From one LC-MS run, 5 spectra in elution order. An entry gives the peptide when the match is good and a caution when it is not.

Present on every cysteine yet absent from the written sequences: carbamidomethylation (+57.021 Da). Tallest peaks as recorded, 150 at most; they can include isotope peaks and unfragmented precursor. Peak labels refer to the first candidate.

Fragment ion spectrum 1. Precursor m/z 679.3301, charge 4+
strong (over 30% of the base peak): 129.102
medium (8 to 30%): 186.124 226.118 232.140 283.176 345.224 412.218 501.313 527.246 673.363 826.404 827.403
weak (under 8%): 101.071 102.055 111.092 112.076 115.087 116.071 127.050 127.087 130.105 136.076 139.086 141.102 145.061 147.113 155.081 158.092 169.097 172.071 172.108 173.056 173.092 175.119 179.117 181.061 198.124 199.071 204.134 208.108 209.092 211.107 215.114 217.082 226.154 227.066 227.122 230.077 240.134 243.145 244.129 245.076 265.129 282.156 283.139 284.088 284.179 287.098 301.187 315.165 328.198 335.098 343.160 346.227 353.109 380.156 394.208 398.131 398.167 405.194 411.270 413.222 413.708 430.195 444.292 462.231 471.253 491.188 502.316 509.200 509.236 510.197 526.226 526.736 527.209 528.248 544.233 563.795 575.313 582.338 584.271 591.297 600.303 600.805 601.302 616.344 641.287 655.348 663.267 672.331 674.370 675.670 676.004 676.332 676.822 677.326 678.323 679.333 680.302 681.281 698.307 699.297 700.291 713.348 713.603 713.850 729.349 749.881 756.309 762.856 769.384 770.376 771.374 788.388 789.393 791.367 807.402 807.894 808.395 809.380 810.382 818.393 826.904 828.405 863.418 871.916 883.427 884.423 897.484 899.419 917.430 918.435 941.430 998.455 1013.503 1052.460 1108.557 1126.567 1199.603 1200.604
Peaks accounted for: none made
Best match: none found

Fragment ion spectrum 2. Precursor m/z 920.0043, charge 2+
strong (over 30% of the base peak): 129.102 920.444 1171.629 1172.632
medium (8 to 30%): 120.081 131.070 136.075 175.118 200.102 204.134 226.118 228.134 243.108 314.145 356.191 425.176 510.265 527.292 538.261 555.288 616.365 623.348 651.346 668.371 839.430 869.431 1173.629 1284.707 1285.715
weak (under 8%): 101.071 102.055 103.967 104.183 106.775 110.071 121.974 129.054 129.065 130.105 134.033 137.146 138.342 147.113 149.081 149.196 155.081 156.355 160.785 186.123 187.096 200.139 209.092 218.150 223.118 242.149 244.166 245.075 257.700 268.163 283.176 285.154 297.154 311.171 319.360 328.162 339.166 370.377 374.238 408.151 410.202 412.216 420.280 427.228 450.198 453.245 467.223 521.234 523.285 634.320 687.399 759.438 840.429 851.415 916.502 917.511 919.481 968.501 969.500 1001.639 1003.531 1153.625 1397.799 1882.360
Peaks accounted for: y1 147.113 | y2 204.134 | y4 374.238 | y5 616.365 | y6 687.399 | y9 916.502 | y10 1003.531 | y12 1171.629 | y13 1284.707 | y14 1397.799 | b2 129.065 | b3 200.102 | b4 328.162 | b6 555.288 | b7 668.371 | y1-18 129.102 | y2-18 186.123 | y12-18 1153.625 | b5-17 425.176 | b6-17 538.261 | b7-17 651.346 | a2 101.071 | a6 527.292 | int NI-28 200.139 | int NI 228.134 | int QN 243.108 | int AQN 314.145 | int QNI 356.191 | int AQNI 427.228 | y1-18 13C 130.105 | y9 13C 917.511 | y12 13C 1172.632 | y12 13C2 1173.629 | y13 13C 1285.715
Best match: GAAQNIIPASTGAAK[Glutaryl]AVGK - high

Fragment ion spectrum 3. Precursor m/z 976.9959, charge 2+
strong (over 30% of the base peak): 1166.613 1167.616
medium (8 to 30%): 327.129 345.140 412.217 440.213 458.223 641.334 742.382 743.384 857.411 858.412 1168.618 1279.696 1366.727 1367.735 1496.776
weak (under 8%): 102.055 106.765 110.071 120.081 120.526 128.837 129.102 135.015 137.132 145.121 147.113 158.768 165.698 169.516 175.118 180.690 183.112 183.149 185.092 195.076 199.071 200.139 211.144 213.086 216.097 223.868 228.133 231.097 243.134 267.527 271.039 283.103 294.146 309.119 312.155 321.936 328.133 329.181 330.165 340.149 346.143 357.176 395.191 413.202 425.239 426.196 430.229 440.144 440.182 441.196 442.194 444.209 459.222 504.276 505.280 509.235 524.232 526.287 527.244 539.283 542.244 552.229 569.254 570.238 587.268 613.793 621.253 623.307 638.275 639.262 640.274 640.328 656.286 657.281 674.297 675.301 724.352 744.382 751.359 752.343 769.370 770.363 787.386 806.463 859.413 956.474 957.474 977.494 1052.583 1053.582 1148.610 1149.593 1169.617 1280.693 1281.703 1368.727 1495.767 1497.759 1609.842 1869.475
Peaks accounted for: y1 175.118 | y3 504.276 | y4 641.334 | y5 742.382 | y6 857.411 | y7 956.474 | y9 1166.613 | y10 1279.696 | y11 1366.727 | y12 1495.767 | b2 231.097 | b3 345.140 | b4 458.223 | b5 587.268 | b6 674.297 | b7 787.386 | y9-18 1148.610 | y9-17 1149.593 | b2-18 213.086 | b3-18 327.129 | b4-18 440.213 | b4-17 441.196 | b5-18 569.254 | b5-17 570.238 | b6-18 656.286 | b7-18 769.370 | a1 102.055 | a4 430.229 | int LP-28 183.149 | int NL-28 200.139 | int LP 211.144 | int TN 216.097 | int NL 228.133 | int LE 243.134 | int SK[Glutaryl]-18 312.155 | int TNL 329.181 | int SK[Glutaryl] 330.165 | int NLE 357.176 | int PLVD 425.239 | int NLES 444.209 | int PLVDT 526.287 | imm. H 110.071 | b3-18 13C 328.133 | b3 13C 346.143 | b4 13C 459.222 | y3 13C 505.280 | b6 13C 675.301 | y5 13C 743.384 | y5 13C2 744.382 | y6 13C 858.412 | y6 13C2 859.413 | y7 13C 957.474 | y9 13C 1167.616 | y9 13C2 1168.618 | y9 13C3 1169.617 | y10 13C 1280.693 | y10 13C2 1281.703 | y11 13C 1367.735 | y11 13C2 1368.727
Best match: ETNLESLPLVDTHSK[Glutaryl]R - high

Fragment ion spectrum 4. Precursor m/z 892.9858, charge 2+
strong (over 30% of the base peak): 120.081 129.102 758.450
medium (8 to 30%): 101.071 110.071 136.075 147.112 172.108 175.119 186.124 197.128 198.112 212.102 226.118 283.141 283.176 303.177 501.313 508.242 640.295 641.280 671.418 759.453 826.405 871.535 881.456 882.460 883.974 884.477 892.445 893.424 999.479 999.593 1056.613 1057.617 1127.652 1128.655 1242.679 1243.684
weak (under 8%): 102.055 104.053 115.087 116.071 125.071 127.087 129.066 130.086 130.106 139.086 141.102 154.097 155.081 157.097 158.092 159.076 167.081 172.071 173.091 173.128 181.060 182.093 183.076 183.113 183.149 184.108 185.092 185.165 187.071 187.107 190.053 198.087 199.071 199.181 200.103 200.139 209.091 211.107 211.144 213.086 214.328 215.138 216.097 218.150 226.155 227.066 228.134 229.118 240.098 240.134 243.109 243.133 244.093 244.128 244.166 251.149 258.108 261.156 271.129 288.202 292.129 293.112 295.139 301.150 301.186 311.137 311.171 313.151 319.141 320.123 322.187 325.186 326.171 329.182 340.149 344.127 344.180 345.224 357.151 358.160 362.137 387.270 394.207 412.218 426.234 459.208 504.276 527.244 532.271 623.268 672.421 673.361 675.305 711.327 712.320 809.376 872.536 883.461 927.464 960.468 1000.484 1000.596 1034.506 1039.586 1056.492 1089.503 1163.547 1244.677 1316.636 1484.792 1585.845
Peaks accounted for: y1 175.119 | y2 288.202 | y3 387.270 | y4 501.313 | y6 671.418 | y7 758.450 | y8 871.535 | y9 999.593 | y10 1056.613 | y11 1127.652 | y12 1242.679 | b2 200.103 | b3 301.150 | y1-17 158.092 | y10-17 1039.586 | b2-18 182.093 | b2-17 183.076 | b3-18 283.141 | b6-17 712.320 | a1 101.071 | a2 172.108 | prec-18^2 883.974 | int DAG 244.093 | int QIS-18 311.171 | int QIS 329.182 | y6 13C 672.421 | y7 13C 759.453 | y8 13C 872.536 | prec-18^2 13C 884.477 | y9 13C 1000.596 | y10 13C 1057.617 | y11 13C 1128.655 | y12 13C 1243.684 | y12 13C2 1244.677
Best match: QATK[GG]DAGQISGLNVLR - high

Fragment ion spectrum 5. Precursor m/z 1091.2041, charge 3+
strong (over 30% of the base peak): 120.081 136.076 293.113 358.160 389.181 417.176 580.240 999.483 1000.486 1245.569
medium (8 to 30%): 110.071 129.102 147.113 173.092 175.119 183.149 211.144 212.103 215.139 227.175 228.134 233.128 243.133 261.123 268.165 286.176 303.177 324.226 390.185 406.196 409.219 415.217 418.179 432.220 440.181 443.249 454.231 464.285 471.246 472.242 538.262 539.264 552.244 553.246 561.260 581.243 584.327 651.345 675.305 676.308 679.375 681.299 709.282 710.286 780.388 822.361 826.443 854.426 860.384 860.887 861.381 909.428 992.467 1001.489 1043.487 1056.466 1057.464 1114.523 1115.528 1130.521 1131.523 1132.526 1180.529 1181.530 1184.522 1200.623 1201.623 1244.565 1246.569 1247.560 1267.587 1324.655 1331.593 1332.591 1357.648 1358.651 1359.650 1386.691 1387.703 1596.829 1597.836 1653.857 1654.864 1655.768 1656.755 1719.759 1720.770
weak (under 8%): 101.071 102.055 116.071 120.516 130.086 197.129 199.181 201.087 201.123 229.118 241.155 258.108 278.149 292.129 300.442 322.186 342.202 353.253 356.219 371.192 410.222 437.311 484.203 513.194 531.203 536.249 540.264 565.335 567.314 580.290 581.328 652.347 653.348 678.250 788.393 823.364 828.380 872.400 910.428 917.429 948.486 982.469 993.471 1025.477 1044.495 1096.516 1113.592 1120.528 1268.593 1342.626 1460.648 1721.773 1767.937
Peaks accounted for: y1 175.119 | y2 322.186 | y3 409.219 | y4 538.262 | y5 651.345 | y6 780.388 | y7 909.428 | y8 1056.466 | y9 1184.522 | y10 1331.593 | y13 1719.759 | y13^2 860.384 | b2 243.133 | b3 358.160 | b4 471.246 | b5 584.327 | b10 1043.487 | b11 1114.523 | b13 1324.655 | y4-17^2 261.123 | y8-64 992.467 | y9-64 1120.528 | y10-64 1267.587 | y13-64 1655.768 | b10-18 1025.477 | b11-18 1096.516 | a2 215.139 | a4 443.249 | int GEA 258.108 | int PIL 324.226 | int DLL 342.202 | int PYQ 389.181 | int PILL 437.311 | int PYQF 536.249 | imm. Q 101.071 | imm. E 102.055 | imm. F 120.081 | imm. Y 136.076 | int PYQ 13C 390.185 | y3 13C 410.222 | y4 13C 539.264 | y4 13C2 540.264 | y5 13C 652.347 | y5 13C2 653.348 | y13^2 13C 860.887 | y13^2 13C2 861.381 | y7 13C 910.428 | y8-64 13C 993.471 | b10 13C 1044.495 | y8 13C 1057.464 | b11 13C 1115.528 | y10-64 13C 1268.593 | y10 13C 1332.591 | y13 13C 1720.770 | y13 13C2 1721.773
Best match: IEDLLSGEGEAPILLPYQFQM[Oxidation]EEIESFR as its M+2 isotope - very high

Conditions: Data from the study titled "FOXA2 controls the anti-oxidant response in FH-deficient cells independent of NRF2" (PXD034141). Source species: Mus musculus. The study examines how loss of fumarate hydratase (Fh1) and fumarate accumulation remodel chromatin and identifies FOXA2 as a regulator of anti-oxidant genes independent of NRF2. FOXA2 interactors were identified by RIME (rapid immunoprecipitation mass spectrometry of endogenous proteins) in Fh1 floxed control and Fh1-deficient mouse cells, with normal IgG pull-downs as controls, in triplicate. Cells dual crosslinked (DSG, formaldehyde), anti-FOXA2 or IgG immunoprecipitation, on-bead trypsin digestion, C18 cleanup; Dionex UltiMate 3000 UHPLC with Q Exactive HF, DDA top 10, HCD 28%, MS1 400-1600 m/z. Recorded for this sample: strain: Fh1-/- clone 1 cell line; material: cells; genotype: Fh1 knockout; time: 48 hours culture; extract: RIME immunoprecipitation, on-bead tryptic digest. Proteolysis was carried out with trypsin. Fragmentation was carried out by HCD, with Q Exactive HF as the instrument.